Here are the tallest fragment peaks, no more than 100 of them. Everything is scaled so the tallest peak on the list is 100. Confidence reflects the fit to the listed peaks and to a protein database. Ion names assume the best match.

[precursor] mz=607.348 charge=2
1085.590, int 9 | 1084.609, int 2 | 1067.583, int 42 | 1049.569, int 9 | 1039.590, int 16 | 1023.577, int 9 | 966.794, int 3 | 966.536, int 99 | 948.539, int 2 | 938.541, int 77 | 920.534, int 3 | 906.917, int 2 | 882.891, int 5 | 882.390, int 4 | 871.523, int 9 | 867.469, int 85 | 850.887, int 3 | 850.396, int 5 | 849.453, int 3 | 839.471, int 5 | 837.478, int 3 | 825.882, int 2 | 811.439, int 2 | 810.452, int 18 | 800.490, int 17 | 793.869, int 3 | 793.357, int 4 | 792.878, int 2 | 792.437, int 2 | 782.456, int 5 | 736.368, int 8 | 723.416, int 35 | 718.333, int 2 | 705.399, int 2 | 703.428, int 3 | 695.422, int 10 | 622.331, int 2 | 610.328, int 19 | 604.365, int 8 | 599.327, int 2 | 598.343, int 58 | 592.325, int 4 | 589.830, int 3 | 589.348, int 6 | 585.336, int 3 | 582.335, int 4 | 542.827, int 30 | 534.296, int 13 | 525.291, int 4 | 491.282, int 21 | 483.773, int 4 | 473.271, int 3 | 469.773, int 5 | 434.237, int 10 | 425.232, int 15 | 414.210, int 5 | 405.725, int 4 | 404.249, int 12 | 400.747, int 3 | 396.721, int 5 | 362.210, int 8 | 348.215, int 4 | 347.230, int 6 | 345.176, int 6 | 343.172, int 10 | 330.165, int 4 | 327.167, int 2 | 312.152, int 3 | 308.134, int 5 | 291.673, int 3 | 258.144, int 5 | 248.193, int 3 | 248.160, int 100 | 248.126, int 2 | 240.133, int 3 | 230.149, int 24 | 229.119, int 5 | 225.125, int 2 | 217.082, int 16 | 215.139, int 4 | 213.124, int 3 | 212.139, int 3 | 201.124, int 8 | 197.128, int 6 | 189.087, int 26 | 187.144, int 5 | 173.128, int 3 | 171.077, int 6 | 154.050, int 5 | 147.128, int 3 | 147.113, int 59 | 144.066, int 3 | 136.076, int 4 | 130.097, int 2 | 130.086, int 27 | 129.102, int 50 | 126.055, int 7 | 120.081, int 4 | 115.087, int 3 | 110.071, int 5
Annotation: 147.113 (y1 +K) | 248.160 (y2 +T) | 347.230 (y3 +V) | 404.249 (y4 +G) | 491.282 (y5 +S) | 604.365 (y6 +I) | 703.428 (y7 +V) | 800.490 (y8 +P) | 400.747 (y8++) | 871.523 (y9 +A) | 542.827 (y11++ +GR) | 343.172 (b3 +EGR) | 414.210 (b4 +A) | 610.328 (b6 +PV) | 723.416 (b7 +I) | 362.210 (b7++) | 810.452 (b8 +S) | 405.725 (b8++) | 867.469 (b9 +G) | 434.237 (b9++) | 966.536 (b10 +V) | 483.773 (b10++) | 1067.583 (b11 +T) | 534.296 (b11++) | 129.102 (y1-H2O) | 130.086 (y1-NH3) | 230.149 (y2-H2O) | 473.271 (y5-H2O) | 592.325 (b6-H2O) | 705.399 (b7-H2O) | 792.437 (b8-H2O) | 396.721 (b8-H2O++) | 849.453 (b9-H2O) | 425.232 (b9-H2O++) | 1049.569 (b11-H2O) | 525.291 (b11-H2O++) | 582.335 (a6) | 695.422 (a7) | 782.456 (a8) | 839.471 (a9) | 938.541 (a10) | 1039.590 (a11) | 598.343 (p-H2O++) | 173.128 (int(IS-CO)) | 197.128 (int(PV)) | 201.124 (int(IS)) | 240.133 (int(ISG-H2O)) | 258.144 (int(ISG)) | 345.176 (int(SGVT))
Top candidate: EGRAPVISGVTK
Probability correct: 0.99
Molecular formula: C52H92N16O17; Calculated monoisotopic mass: 1212.6826 Da; Explained intensity: 81%; Bonds covered: 10 of 11; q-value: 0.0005; Order not fixed by the main ion series: G2-R3

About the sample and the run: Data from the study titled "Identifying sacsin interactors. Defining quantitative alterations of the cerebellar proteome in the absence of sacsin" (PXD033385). The study covers Homo sapiens and Mus musculus. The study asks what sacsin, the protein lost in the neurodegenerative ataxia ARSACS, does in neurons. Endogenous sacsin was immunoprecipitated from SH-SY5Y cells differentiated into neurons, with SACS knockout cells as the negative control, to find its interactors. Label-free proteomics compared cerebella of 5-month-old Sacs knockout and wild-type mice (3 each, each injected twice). Conditions of this sample: strain: C57BL/6; material: cerebellum; genotype: wild type; extract: whole tissue lysate (8 M urea); method: Orbitrap Exploris 480. The digesting enzyme was trypsin. For these spectra the fragmentation method was HCD.